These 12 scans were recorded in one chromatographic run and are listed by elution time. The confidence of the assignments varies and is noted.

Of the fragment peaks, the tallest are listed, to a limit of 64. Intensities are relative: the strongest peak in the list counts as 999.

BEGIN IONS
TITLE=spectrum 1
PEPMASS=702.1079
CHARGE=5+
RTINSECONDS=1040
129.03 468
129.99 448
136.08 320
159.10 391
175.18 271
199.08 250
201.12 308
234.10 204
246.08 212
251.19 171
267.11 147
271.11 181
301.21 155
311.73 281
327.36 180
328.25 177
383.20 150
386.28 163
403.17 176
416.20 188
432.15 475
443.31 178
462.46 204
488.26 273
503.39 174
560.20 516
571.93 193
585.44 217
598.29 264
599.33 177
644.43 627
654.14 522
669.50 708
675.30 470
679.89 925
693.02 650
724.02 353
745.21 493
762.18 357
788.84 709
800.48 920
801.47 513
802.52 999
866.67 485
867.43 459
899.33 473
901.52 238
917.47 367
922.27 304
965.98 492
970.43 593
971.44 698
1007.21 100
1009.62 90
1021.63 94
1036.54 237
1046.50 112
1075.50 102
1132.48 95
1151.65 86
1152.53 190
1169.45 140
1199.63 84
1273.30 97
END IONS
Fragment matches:
mz,ion
175.18,y(1)+ +R
246.08,y(2)+ +A
383.20,y(3)+ +H
598.29,y(5)+ +SQ
800.48,y(7)+ +TT
899.33,y(8)+ +V
1036.54,y(9)+ +H
1199.63,y(10)+ +Y
802.52,y(14)++
866.67,y(15)++ +E
917.47,y(16)++ +T
965.98,y(17)++ +P
644.43,y(17)+++
1007.21,y(26)+++
488.26,b(4)+
1046.50,b(8)+
788.84,b(13)++
970.43,b(25)+++
1021.63,y(18)-H2O++
271.11,b(2)-NH3+
129.03,a(1)+
136.08,Imm-Y
159.10,Imm-W
801.47,y(7)+ isotope
Ranked matches:
- RMAEEN(deam)KWTDNAEPTEDSSDYHVTTSQHAR (0.55)
- RMAEENKWTDN(deam)AEPTEDSSDYHVTTSQHAR (0.30)
Localization is not certain.
Precursor neutral mass: 3505.503 Da

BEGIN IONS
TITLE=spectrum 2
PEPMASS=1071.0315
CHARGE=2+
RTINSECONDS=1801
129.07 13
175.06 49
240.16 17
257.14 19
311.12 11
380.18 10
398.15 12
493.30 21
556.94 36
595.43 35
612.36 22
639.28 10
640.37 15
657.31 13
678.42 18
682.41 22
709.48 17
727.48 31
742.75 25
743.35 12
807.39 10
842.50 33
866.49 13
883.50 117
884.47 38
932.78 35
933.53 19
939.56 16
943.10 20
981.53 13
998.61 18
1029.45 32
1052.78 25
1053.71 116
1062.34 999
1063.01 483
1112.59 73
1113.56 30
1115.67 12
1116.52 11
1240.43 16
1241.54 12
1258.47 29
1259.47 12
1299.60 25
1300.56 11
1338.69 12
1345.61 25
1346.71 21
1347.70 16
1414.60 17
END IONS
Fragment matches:
mz,ion
175.06,y(1)+ +R
612.36,y(5)+
883.50,y(8)+ +ALS
1112.59,y(10)+ +ND
556.94,y(10)++
742.75,y(13)++ +EQN(deam)
943.10,y(17)++
257.14,b(2)+ +QQ
657.31,b(6)+
1029.45,b(9)+ +EQN(deam)
1258.47,b(11)+ +ND
595.43,y(5)-NH3+
682.41,y(6)-NH3+
311.12,b(3)-NH3+
398.15,b(4)-NH3+
1240.43,b(11)-H2O+
1062.34,p-H2O++
1063.01,p-NH3++
884.47,y(8)+ isotope
1113.56,y(10)+ isotope
1259.47,b(11)+ isotope
Ranked matches:
- QQASLEEQN(deam)NDALSPAIRR (0.85)
- QQASLEEQ(deam)NNDALSPAIRR (0.05)
- QQASLEEQNN(deam)DALSPAIRR (0.05)
Localization is not certain.
Monoisotopic mass: 2140.0509 Da; Precursor error: -1.1 ppm; Explained intensity: 77%; Backbone bonds with an ion: 6 of 18; Precursor neutral mass: 2140.048 Da; Order not fixed by the main ion series: A3-E6, E7-N9, N10-D11, A12-S14, P15-R18

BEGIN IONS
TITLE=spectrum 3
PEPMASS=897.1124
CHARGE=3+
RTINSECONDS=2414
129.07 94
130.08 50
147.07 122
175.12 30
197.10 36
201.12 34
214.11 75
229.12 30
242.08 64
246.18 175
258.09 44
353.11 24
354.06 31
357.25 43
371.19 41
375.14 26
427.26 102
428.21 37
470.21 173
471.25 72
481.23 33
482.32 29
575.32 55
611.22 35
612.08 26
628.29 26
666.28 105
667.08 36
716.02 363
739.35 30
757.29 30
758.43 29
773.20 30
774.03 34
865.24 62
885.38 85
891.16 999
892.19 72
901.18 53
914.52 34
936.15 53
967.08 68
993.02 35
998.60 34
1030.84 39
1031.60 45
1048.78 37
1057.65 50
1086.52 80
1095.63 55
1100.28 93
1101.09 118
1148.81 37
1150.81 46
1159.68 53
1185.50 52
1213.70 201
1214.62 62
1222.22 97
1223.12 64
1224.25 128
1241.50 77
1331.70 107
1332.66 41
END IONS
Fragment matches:
mz,ion
147.07,y(1)+ +K
246.18,y(2)+ +V
375.14,y(3)+ +E
575.32,y(5)+ +TV
1331.70,y(12)+
666.28,y(12)++
716.02,y(13)++ +V
967.08,y(17)++
1095.63,y(19)++ +EQ
1159.68,y(20)++ +Q
1224.25,y(21)++ +E
242.08,b(2)+ +QL
371.19,b(3)+ +E
628.29,b(5)+ +QE
1057.65,b(18)++
1222.22,b(21)++ +TVE
129.07,y(1)-H2O+
357.25,y(3)-H2O+
353.11,b(3)-H2O+
354.06,b(3)-NH3+
481.23,b(4)-H2O+
611.22,b(5)-NH3+
1241.50,b(10)-NH3+
214.11,a(2)+
891.16,p-H2O+++
1332.66,y(12)+ isotope
Ranked matches:
- QLEQEQMKQDVPSFRPGDTVEVK as its M+1 isotope (0.80)
- QLEQEQ(deam)MKQDVPSFRPGDTVEVK (0.05)
Precursor neutral mass: 2688.315 Da (M+1 peak)

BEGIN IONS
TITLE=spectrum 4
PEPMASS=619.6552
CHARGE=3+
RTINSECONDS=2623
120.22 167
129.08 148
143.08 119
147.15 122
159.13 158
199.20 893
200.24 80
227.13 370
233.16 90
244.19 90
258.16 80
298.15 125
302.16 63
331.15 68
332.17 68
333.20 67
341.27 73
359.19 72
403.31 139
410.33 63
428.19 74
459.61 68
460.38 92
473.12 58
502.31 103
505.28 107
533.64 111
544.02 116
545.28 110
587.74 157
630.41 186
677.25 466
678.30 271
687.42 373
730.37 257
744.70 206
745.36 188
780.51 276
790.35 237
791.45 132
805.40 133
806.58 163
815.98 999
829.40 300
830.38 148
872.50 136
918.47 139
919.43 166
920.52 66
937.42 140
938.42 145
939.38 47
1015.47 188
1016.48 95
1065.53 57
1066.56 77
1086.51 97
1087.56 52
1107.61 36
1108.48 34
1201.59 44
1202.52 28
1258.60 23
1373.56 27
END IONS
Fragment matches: nothing assigned
Ranked matches: unknown
Precursor neutral mass: 1855.944 Da

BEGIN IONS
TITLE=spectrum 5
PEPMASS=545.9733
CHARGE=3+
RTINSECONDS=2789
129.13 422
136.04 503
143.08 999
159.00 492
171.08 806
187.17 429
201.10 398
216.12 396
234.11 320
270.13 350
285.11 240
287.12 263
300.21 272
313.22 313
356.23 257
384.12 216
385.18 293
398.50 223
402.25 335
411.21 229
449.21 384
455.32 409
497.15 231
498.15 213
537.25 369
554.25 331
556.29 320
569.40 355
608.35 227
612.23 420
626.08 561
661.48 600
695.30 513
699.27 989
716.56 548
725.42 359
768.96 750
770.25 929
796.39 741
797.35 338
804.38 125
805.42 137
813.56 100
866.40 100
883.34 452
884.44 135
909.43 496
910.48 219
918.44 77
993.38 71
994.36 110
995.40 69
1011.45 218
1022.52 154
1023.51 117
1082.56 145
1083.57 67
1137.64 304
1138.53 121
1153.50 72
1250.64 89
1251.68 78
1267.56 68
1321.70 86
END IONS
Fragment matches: nothing assigned
Ranked matches: no reliable match
Precursor neutral mass: 1634.898 Da

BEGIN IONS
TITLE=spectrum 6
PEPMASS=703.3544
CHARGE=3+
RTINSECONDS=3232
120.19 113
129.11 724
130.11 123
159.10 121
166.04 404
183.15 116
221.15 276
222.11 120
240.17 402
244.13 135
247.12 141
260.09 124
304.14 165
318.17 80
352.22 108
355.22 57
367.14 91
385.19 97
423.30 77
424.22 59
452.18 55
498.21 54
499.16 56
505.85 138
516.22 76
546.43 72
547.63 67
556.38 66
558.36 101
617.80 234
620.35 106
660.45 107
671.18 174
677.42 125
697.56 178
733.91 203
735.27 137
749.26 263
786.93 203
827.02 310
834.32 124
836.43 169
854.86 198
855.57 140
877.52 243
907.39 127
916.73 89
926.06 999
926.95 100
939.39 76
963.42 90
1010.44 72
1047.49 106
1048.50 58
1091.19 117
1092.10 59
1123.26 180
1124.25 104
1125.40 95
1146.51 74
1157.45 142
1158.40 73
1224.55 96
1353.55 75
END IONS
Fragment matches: nothing assigned
Ranked matches: no confident match
Precursor neutral mass: 2107.041 Da

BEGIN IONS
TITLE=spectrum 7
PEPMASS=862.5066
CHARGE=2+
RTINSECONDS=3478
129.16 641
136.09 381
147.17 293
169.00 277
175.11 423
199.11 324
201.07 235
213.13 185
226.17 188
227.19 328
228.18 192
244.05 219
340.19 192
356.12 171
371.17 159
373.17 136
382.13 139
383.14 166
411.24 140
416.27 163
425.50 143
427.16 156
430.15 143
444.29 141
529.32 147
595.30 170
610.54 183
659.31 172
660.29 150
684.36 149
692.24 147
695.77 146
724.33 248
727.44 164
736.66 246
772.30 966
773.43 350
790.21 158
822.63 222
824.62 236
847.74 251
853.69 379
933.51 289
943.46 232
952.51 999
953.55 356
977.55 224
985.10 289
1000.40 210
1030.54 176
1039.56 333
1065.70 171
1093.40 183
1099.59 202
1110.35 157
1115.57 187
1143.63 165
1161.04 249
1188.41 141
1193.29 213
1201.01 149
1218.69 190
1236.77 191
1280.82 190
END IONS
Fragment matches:
mz,ion
175.11,y(1)+ +R
444.29,y(4)+ +PTA
659.31,y(6)+ +QS
772.30,y(7)+ +I
1000.40,y(9)+ +ID
1115.57,y(10)+ +D
227.19,b(2)+ +LL
340.19,b(3)+ +L
724.33,b(6)+ +VK(ac)D
952.51,b(8)+ +ID
1065.70,b(9)+ +I
1280.82,b(11)+ +QS
427.16,y(4)-NH3+
199.11,a(2)+
411.24,a(4)+
853.69,p-H2O++
773.43,y(7)+ isotope
953.55,b(8)+ isotope
Ranked matches:
- LLLVK(ac)DIDIQSPTAR (0.65)
- LLIVK(ac)DIDIQSPTAR (0.05)
Mass alone cannot separate the I and L versions.
Precursor neutral mass: 1722.999 Da

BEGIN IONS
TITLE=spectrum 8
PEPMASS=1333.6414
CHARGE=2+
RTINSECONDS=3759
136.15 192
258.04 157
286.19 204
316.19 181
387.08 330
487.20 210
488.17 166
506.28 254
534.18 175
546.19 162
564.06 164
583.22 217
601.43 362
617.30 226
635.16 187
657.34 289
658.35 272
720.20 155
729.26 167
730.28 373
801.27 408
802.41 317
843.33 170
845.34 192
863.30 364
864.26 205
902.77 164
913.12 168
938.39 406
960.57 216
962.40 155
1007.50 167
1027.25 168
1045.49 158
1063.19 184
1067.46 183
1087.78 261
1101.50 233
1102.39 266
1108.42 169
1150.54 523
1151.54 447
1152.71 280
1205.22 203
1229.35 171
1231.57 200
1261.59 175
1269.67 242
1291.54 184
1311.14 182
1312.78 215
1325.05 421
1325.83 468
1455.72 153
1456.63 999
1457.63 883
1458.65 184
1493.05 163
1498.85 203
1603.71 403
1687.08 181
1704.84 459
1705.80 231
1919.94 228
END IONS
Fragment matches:
mz,ion
487.20,y(4)+
601.43,y(5)+ +N
801.27,y(7)+ +AE
938.39,y(8)+ +H
1101.50,y(9)+ +Y
1456.63,y(12)+ +PEE
729.26,y(12)++
1603.71,y(13)+ +F
1704.84,y(14)+ +T
1067.46,y(18)++
1205.22,y(20)++ +EF
1269.67,y(21)++ +E
258.04,b(3)+ +AGE
387.08,b(4)+ +E
534.18,b(5)+ +F
635.16,b(6)+ +T
863.30,b(8)+ +ID
962.40,b(9)+ +V
583.22,y(5)-H2O+
1007.50,y(17)-H2O++
617.30,b(6)-H2O+
845.34,b(8)-H2O+
1045.49,b(10)-H2O+
720.20,a(7)+
730.28,y(6)+ or b(7)-H2O+
1325.05,p-H2O++
136.15,Imm-Y
864.26,b(8)+ isotope
1457.63,y(12)+ isotope
1705.80,y(14)+ isotope
Ranked matches:
- AGEEFTIDVTFPEEYHAENLK(ac)GK (0.90)
Monoisotopic mass: 2665.2548 Da; Precursor error: +5.0 ppm; Explained intensity: 54%; Backbone bonds with an ion: 14 of 22; Precursor neutral mass: 2665.268 Da; Order not fixed by the main ion series: A1-G2, I7-D8, P12-E14, A17-E18, L20-K23

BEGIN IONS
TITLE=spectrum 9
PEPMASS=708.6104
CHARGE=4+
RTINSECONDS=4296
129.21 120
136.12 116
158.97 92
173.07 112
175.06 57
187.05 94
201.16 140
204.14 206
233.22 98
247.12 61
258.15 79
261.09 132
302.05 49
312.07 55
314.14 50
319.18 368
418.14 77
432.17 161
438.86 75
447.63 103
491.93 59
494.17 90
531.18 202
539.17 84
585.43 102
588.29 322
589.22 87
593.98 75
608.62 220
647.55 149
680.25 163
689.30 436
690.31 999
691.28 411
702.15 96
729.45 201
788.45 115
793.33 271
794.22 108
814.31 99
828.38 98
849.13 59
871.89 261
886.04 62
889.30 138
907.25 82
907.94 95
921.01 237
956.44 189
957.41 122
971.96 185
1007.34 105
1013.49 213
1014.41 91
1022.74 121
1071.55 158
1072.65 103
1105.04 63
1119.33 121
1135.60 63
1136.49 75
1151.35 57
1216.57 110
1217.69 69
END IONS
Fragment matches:
mz,ion
204.14,y(2)+ +GK
319.18,y(3)+ +N(deam)
432.17,y(4)+ +I
531.18,y(5)+ +V
588.29,y(6)+ +G
689.30,y(7)+ +T
788.45,y(8)+ +V
889.30,y(9)+ +T
494.17,b(4)+
680.25,b(5)+ +W
793.33,b(6)+ +I
447.63,b(7)++ +T
1007.34,b(8)+ +L
1136.49,b(9)+ +E
814.31,b(13)++
871.89,b(14)++ +D
907.94,b(15)++ +A
971.96,b(16)++ +E
1022.74,b(17)++ +T
187.05,y(2)-NH3+
302.05,y(3)-NH3+
593.98,y(12)-H2O++
1013.49,b(17)-H2O++
136.12,Imm-Y
158.97,Imm-W
589.22,y(6)+ isotope
794.22,b(6)+ isotope
Ranked matches:
- RHEAWITLEKAYEDAETVTGVIN(deam)GK (0.98)
Monoisotopic mass: 2830.4137 Da; Precursor error: -0.4 ppm; Explained intensity: 46%; Backbone bonds with an ion: 17 of 24; Precursor neutral mass: 2830.412 Da; Order not fixed by the main ion series: R1-A4, K10-E13, G24-K25

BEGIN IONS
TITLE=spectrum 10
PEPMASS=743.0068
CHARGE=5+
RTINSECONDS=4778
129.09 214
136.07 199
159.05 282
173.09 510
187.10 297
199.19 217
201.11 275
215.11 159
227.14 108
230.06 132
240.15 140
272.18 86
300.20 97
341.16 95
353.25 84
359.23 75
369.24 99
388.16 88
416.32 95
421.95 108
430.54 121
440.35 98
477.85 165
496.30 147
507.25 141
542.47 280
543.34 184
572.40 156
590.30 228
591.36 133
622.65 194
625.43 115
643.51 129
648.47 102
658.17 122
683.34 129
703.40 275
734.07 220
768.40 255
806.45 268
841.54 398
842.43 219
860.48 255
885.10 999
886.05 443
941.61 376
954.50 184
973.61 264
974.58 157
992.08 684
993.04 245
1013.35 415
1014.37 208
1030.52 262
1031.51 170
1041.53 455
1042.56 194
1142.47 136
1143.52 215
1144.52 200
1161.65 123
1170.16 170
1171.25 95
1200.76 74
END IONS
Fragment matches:
mz,ion
359.23,y(3)+ +LVK
496.30,y(4)+ +H
625.43,y(5)+ +E
648.47,y(11)++
841.54,y(15)++
885.10,y(16)++ +S
941.61,y(17)++ +I
992.08,y(18)++ +T
1041.53,y(19)++ +V
1170.16,y(22)++ +GTV
201.11,b(2)+ +SL
860.48,b(7)+
973.61,b(8)+ +L
1030.52,b(9)+ +G
572.40,b(10)++ +L
129.09,y(1)-H2O+
173.09,a(2)+
974.58,b(8)+ isotope
1031.51,b(9)+ isotope
Ranked matches:
- SLFK(me3)LQTLGLTQGTVVTISAEGEDEQKAVEHLVK (0.85)
Monoisotopic mass: 3710.0142 Da; Precursor error: -4.5 ppm; Explained intensity: 42%; Backbone bonds with an ion: 15 of 33; Precursor neutral mass: 3709.998 Da; Order not fixed by the main ion series: S1-L2, F3-T7, T11-Q12, G13-V15, A20-E23, D24-V29, L32-K34

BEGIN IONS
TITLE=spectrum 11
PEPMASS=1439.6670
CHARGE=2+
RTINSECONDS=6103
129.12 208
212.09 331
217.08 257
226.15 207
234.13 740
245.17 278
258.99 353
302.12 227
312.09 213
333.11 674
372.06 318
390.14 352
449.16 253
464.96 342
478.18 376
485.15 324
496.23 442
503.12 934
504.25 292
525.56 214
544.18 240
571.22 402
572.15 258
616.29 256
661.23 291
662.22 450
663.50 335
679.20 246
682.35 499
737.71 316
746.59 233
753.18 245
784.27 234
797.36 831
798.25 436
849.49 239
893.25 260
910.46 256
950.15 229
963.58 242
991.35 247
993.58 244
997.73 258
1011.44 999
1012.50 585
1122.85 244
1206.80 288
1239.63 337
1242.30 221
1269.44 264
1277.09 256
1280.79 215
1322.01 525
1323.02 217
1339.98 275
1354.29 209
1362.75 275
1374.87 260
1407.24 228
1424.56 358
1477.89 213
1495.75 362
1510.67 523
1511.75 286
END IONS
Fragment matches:
mz,ion
234.13,y(2)+ +SK
333.11,y(3)+ +V
496.23,y(4)+ +Y
682.35,y(6)+ +AD
797.36,y(7)+ +D
910.46,y(8)+ +I
1011.44,y(9)+ +T
1239.63,y(11)+ +N(deam)I
1424.56,y(13)+ +GQ
245.17,b(2)+ +LM
503.12,b(4)+ +EE
616.29,b(5)+ +I
129.12,y(1)-H2O+
893.25,y(8)-NH3+
993.58,y(9)-H2O+
485.15,b(4)-H2O+
217.08,a(2)+ or y(2)-NH3+
504.25,b(4)+ isotope
798.25,y(7)+ isotope
1012.50,y(9)+ isotope
Ranked matches:
- LMEEISYDASDLSGQN(deam)ITIDADYVSK (0.80)
- LMEEISYDASDLSGQ(deam)NITIDADYVSK (0.10)
Localization is not certain.
Precursor neutral mass: 2877.319 Da

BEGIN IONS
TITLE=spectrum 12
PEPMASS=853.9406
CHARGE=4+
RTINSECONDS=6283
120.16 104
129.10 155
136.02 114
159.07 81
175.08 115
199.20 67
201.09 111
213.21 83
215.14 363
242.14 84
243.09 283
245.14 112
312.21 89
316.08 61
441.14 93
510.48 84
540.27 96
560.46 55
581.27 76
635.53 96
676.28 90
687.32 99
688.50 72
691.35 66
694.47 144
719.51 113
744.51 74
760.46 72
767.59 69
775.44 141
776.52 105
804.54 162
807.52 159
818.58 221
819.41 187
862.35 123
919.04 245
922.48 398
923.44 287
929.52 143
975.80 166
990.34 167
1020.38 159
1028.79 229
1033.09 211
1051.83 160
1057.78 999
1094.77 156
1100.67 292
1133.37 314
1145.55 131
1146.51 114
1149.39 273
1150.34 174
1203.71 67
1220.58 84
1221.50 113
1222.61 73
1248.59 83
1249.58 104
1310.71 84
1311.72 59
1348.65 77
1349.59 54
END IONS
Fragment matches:
mz,ion
175.08,y(1)+ +R
201.09,y(3)++ +LI
775.44,y(6)+ +NFL
719.51,y(13)++
804.54,y(15)++ +GL
862.35,y(16)++ +D
919.04,y(17)++ +N
975.80,y(18)++ +L
1033.09,y(19)++ +D
1133.37,y(21)++ +AE
990.34,y(27)+++
1028.79,y(28)+++ +N(deam)
1057.78,y(29)+++ +S
1100.67,y(30)+++ +E
243.09,b(2)+ +LE
1348.65,b(12)+
929.52,y(8)-H2O+
312.21,b(3)-H2O+
1310.71,b(25)-H2O++
215.14,a(2)+
120.16,Imm-F
136.02,Imm-Y
1349.59,b(12)+ isotope
Ranked matches:
- LESN(deam)YLRGTIAEDLNDGLTGGFKGDNFLLIR (0.65)
- LESNYLR(cit)GTIAEDLNDGLTGGFKGDNFLLIR (0.15)
Localization is not certain.
Precursor neutral mass: 3411.733 Da

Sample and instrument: Protein cleavage by trypsin. Instrument and fragmentation method: Orbitrap Fusion, HCD. Fragment m/z values are accurate only to about 0.5.